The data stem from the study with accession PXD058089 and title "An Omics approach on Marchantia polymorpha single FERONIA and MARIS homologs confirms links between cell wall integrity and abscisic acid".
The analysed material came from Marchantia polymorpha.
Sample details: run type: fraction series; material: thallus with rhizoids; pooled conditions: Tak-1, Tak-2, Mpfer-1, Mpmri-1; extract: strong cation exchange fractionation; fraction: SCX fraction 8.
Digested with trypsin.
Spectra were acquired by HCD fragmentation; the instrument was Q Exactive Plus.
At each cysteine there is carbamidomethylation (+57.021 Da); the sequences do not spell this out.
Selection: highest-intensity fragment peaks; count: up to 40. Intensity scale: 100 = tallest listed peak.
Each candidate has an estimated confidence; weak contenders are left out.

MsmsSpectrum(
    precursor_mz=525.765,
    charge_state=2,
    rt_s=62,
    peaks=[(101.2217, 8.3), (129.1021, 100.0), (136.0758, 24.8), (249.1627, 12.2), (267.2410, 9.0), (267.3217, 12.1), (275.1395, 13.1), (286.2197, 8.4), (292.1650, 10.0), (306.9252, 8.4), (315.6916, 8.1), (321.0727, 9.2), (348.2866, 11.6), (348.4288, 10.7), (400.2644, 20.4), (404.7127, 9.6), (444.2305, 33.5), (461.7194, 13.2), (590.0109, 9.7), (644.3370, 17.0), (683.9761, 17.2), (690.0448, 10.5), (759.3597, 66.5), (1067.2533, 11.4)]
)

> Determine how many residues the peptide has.
Residue count: 8.

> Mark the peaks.
y_3 (400.2644), y_5 (644.3370), y_6 (759.3597), y_7^2+ (444.2305), b_2 (292.1650), y_1-H2O (129.1021), b_2-NH3 (275.1395), imm Y (136.0758)

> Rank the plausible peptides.
YKDDEPRK
How sure: confident

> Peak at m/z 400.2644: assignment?
mz=400.2644; ion=y_3; description=the last 3 residues (PRK), charge 1+